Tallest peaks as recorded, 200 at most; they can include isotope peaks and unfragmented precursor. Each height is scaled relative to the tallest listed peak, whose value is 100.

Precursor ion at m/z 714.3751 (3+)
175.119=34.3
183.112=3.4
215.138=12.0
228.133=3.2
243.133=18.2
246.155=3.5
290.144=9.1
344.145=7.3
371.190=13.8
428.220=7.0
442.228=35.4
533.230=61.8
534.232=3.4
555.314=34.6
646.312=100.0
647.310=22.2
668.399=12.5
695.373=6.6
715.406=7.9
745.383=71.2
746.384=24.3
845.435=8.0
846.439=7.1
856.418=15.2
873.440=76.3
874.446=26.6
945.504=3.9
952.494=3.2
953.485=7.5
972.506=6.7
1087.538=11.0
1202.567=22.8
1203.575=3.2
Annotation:
y1+: 175.12
y2+: 290.14
y4+: 533.23
y5+: 646.31
y6+: 745.38
y7+: 873.44
y8+: 972.51
y9+: 1087.54
y10+: 1202.57
b2+: 243.13
b3+: 371.19
b4+: 442.23
b5+: 555.31
b6+: 668.40
y7-NH3+: 856.42
y7-H2O++: 428.22
a2+: 215.14
internal VQ: 228.13
internal LDD: 344.15
y4+ isotope: 534.23
y5+ isotope: 647.31
y6+ isotope: 746.38
y7+ isotope: 874.45
y10+ isotope: 1203.58
Top candidate: LEQAILSALDDVQVLNEDR
Chance of being right: 0.99
Modified residues: none; Molecular formula: C91H153N25O34; Neutral mass: 2140.103 Da

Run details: Sampled organism(s): Pseudomonas putida KT2440. Conditions of this sample: strain: PaW85 (KT2440 isogenic); material: whole cells; genotype: wild type; medium: M9 glucose + casamino acids; time: mid-log phase. Protease: trypsin. Instrument of acquisition: LTQ Orbitrap XL.